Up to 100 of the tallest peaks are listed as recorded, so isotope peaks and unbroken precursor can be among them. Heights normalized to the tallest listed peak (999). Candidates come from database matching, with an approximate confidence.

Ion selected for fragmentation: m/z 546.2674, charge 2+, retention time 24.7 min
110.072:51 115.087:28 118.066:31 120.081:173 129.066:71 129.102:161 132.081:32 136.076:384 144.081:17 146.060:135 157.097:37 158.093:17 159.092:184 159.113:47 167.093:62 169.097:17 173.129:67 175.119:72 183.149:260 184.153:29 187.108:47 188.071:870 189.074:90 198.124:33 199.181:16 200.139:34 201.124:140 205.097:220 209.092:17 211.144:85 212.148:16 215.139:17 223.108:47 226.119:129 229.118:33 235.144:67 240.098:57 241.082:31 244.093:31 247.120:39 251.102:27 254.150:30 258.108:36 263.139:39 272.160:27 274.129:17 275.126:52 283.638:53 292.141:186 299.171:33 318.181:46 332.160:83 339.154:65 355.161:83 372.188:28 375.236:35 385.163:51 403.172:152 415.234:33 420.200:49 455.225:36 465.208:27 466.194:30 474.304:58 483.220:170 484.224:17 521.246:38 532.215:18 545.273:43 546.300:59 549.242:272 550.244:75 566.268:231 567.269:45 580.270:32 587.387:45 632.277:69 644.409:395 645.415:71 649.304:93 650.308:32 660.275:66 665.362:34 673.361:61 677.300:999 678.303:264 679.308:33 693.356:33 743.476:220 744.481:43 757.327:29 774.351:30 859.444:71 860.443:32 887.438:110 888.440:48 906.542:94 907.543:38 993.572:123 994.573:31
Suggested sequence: H(+57.02)PQEQPLW [0.35]; else (+57.02)-HPQEQPLW [0.30]
These differ only in where the modification sits.
Fragment ions, assuming the first: y1 = 205.097, y2 = 318.181, y3 = 415.234, b2 = 292.141, b3 = 420.200, b4 = 549.242, b4²⁺ = 275.126, b5 = 677.300, b5²⁺ = 339.154, b6 = 774.351, b7 = 887.438, b2-H2O = 274.129, b3-NH3 = 403.172, b4-NH3 = 532.215, b5-NH3 = 660.275, b6-NH3 = 757.327, a1 = 167.093, a4 = 521.246, a5 = 649.304, a7 = 859.444, internal PQE = 355.161, internal PQEQ = 483.220, internal PQEQP = 580.270, internal PQEQPL = 693.356, H immonium = 110.072, W immonium = 159.092, internal PQEQ iso1 = 484.224, b4 iso1 = 550.244, a5 iso1 = 650.308, b5 iso1 = 678.303, b5 iso2 = 679.308, a7 iso1 = 860.443, b7 iso1 = 888.440

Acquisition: Derived from Homo sapiens. Conditions of this sample: material: sputum. The proteins were cleaved with trypsin. Recorded on Q Exactive HF.